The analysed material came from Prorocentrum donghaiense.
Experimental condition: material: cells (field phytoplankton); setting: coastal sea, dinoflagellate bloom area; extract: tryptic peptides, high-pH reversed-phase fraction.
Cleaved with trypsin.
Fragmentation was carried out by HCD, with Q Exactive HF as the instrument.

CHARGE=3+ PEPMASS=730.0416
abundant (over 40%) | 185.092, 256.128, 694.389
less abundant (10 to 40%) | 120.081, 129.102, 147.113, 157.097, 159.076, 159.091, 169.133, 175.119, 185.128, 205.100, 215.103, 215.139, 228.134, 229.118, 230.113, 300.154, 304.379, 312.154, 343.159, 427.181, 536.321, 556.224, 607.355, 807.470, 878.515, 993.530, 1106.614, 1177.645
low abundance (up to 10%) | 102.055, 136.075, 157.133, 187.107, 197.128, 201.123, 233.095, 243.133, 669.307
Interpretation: (ac)-AAASPVDDEIALDALSAFTIR 99%
Modifications: acetylation on the N-terminus; Chemical formula: C96H154N24O34; Monoisotopic mass: 2187.1059 Da; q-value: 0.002; From protein: Transketolase-like pyrimidine-binding domain-containing protein (PCOR1329_LOCUS22205, A0ABN9RN29); Protein positions: 2-22; Precursor neutral mass: 2187.103 Da; Order not fixed by the main ion series: A1-A2, P5-I10, F18-I20
Assigned peaks: 102.055 immonium E; 120.081 immonium F; 157.097 a2; 157.133 int IA-28; 159.076 int AS; 169.133 int PV-28; 175.119 y1; 185.092 b2; 185.128 int IA; 187.107 int VD-28; 197.128 int PV; 201.123 int LS; 215.103 int VD; 215.139 int TI; 228.134 a3; 229.118 int LD; 230.113 int AAS; 243.133 int EI; 256.128 b3; 300.154 int ALD; 312.154 int PVD; 343.159 b4; 427.181 int PVDD; 536.321 y4; 556.224 int PVDDE; 607.355 y5; 669.307 int PVDDEI; 694.389 y6; 807.470 y7; 878.515 y8; 993.530 y9; 1106.614 y10; 1177.645 y11